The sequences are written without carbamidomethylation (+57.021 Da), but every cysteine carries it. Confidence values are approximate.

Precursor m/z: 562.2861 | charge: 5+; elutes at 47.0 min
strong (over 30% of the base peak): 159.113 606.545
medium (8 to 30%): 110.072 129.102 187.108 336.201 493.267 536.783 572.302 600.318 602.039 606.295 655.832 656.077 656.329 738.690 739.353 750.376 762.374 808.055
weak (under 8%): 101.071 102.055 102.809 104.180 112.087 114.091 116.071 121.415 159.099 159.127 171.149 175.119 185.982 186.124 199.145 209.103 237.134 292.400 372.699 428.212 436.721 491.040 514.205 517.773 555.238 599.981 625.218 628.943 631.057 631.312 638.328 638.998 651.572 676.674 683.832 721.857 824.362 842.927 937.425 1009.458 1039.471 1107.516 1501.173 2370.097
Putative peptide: SVVVHAGEDDLGKGGNQASLQNGNAGRR with an M+1 precursor
How sure: confident, 99%
PTMs: none | Monoisotopic mass: 2805.3866 Da | Explained intensity: 63% | Cleavages seen: 16 of 27 | Protein: Extracellular superoxide dismutase [Cu-Zn] (Sod3, O09164) | Residues: 191-218 | Taxon: Mus musculus | Order not shown by the fragments: S1-V2, G7-E8, G12-K13, G15-Q17, N22-R27
Fragment annotation: 101.07 -> imm(Q), 102.06 -> imm(E), 110.07 -> imm(H), 112.09 -> imm(R-NH3), 159.11 -> a2, 171.15 -> VV-CO internal, 175.12 -> y1, 186.12 -> GK internal, 187.11 -> b2, 199.15 -> VV internal, 209.10 -> HA internal, 237.13 -> VH internal, 336.20 -> VVH internal, 372.70 -> y7++, 428.21 -> y8-NH3++, 436.72 -> y8++, 493.27 -> y9++, 536.78 -> y10++, 572.30 -> y11++, 599.98 -> y18+++, 600.32 -> y18+++ M+1, 638.33 -> y19+++, 676.67 -> y20+++, 721.86 -> y14++, 738.69 -> y22+++, 750.38 -> y15++, 762.37 -> y23+++, 808.06 -> y24+++, 842.93 -> y17++, 1009.46 -> b10, 1107.52 -> y22++

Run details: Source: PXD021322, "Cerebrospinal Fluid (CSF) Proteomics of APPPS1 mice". Sample species: Mus musculus. Experimental condition: material: cerebrospinal fluid; time: adult. Proteins were digested with trypsin. Fragmentation by HCD; spectra measured on Q Exactive.